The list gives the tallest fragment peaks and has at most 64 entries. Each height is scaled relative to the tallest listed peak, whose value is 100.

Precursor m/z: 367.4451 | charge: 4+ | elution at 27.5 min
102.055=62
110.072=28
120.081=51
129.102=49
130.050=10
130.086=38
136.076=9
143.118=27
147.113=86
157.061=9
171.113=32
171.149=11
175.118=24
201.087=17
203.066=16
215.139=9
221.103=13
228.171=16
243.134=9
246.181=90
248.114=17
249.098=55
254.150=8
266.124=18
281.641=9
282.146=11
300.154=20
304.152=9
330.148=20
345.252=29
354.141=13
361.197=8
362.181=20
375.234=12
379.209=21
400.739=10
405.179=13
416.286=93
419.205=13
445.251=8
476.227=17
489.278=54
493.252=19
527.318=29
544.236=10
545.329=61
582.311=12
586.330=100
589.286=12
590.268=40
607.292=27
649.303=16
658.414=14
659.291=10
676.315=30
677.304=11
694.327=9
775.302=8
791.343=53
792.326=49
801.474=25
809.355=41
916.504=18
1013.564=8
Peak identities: 147.113 y1 +K, 246.181 y2 +V, 345.252 y3 +V, 416.286 y4 +A, 545.329 y5 +E, 658.414 y6 +L, 266.124 b2 +QH, 379.209 b3 +I, 493.252 b5 +GG, 607.292 b6 +N, 304.152 b6++, 694.327 b7 +S, 809.355 b8 +D, 405.179 b8++, 129.102 y1-H2O, 130.086 y1-NH3, 228.171 y2-H2O, 527.318 y5-H2O, 248.114 b2-H2O, 249.098 b2-NH3, 361.197 b3-H2O, 362.181 b3-NH3, 419.205 b4-NH3, 476.227 b5-NH3, 589.286 b6-H2O, 590.268 b6-NH3, 676.315 b7-H2O, 677.304 b7-NH3, 791.343 b8-H2O, 792.326 b8-NH3, 143.118 internal IG-CO, 171.113 internal IG, 201.087 internal EA, 203.066 internal SD, 215.139 internal LE-CO, 243.134 internal LE, 282.146 internal EAV-H2O, 300.154 internal EAV, 102.055 E immonium, 110.072 H immonium
Putative peptide: QHIGGNSDLEAVVK
Estimated confidence: 99%
Other candidates: none in contention
Chemical formula: C62H103N19O22
Cleavages seen: 11 of 13
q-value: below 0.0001
Source protein: Glutaredoxin domain-containing protein (SMACR_03922, A0A8S9A1F4)
Species: Sordaria macrospora
Observed mass: 1465.751 Da

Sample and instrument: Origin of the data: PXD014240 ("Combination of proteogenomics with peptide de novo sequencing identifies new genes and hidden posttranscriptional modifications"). Origin (species): Sordaria macrospora. Proteins were cut into peptides with trypsin.